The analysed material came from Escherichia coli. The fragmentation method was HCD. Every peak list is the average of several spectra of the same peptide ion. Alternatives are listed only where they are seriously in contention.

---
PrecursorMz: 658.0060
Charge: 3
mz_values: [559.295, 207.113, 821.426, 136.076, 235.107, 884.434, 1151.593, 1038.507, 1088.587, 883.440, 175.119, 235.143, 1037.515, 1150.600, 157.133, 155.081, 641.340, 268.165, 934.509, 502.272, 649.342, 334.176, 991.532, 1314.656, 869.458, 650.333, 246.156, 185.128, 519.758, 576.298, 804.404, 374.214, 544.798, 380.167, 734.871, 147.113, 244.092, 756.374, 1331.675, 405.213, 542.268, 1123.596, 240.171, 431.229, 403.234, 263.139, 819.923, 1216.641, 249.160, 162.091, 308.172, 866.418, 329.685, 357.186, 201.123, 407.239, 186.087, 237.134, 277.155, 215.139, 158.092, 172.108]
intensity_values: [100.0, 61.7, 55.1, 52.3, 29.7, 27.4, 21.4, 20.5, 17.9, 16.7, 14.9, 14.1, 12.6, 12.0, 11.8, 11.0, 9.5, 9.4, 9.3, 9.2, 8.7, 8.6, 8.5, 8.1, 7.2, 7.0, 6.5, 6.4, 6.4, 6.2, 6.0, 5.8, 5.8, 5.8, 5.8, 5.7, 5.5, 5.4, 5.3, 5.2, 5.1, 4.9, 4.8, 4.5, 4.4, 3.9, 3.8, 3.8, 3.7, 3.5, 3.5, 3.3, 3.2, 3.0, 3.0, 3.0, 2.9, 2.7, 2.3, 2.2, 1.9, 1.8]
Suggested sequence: SFVAVHN[Deamidated]QPGLYVGQQAR
ID confidence: 99%
Chemical formula: C88H134N26O26; Calculated monoisotopic mass: 1970.9963 Da; Explained intensity: 85%; Protein: Outer membrane protein Slp (slp, P37194); Protein positions: 37-54; Organism: Escherichia coli; Stretches of unproven order: S1-F2
Peak assignments: 175.12 = y(1) +R, 246.16 = y(2) +A, 374.21 = y(3) +Q, 502.27 = y(4) +Q, 559.30 = y(5) +G, 329.69 = y(6)++ +V, 821.43 = y(7) +Y, 934.51 = y(8) +L, 991.53 = y(9) +G, 1088.59 = y(10) +P, 544.80 = y(10)++, 1216.64 = y(11) +Q, 1331.68 = y(12) +N[Deamidated], 734.87 = y(13)++ +H, 819.92 = y(15)++ +AV, 869.46 = y(16)++ +V, 235.11 = b(2) +SF, 334.18 = b(3) +V, 405.21 = b(4) +A, 641.34 = b(6) +VH, 756.37 = b(7) +N[Deamidated], 884.43 = b(8) +Q, 1038.51 = b(10) +PG, 519.76 = b(10)++, 1151.59 = b(11) +L, 576.30 = b(11)++, 1314.66 = b(12) +Y, 158.09 = y(1)-NH3, 357.19 = y(3)-NH3, 542.27 = y(5)-NH3, 804.40 = y(7)-NH3, 866.42 = b(8)-H2O, 207.11 = a(2), 1123.60 = a(11), 155.08 = PG internal, 186.09 = GQ internal, 235.14 = YV-CO internal, 237.13 = VH internal, 244.09 = N[Deamidated]Q internal, 249.16 = LY-CO internal, 263.14 = YV internal, 268.17 = PGL internal, 277.16 = LY internal, 308.17 = AVH internal, 407.24 = VAVH internal, 431.23 = PGLY internal, 136.08 = imm Y